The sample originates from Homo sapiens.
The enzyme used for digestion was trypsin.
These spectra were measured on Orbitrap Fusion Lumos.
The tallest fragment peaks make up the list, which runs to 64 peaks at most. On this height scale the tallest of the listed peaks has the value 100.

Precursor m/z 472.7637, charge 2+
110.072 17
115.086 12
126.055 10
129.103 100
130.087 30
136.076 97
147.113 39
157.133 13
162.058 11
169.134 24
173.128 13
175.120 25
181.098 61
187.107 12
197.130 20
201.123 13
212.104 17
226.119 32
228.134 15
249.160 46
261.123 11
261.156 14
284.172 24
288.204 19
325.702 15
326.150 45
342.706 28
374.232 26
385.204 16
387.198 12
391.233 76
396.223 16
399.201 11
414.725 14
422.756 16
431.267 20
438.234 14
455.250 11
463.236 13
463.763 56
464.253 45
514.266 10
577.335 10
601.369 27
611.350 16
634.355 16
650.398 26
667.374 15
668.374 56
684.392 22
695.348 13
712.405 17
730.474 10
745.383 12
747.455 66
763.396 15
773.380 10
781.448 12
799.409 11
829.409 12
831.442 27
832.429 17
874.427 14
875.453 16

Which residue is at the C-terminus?
K (lysine).

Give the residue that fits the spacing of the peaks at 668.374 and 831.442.
A difference of 163.068 is observed; it matches tyrosine (Y), residue mass 163.063.

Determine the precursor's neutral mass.
943.513 Da = 2 × (m/z − 1.00728).

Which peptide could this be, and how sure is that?
LYGLVDHK (very high)

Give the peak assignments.
110.07 (immonium H), 129.10 (y1-H2O), 130.09 (y1-NH3), 136.08 (immonium Y), 147.11 (y1), 249.16 (a2), 284.17 (y2), 399.20 (y3), 463.76 (prec-H2O++), 464.25 (prec-NH3++), 611.35 (y5), 668.37 (y6), 831.44 (y7)

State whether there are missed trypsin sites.
None.

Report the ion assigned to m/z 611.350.
That's y5 at m/z 611.350, in other words the last 5 residues (LVDHK), charge 1+.

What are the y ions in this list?
y1, y2, y3, y5, y6 and y7.

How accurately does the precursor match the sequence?
Error in ppm: +0.1 (calculated m/z 472.7636).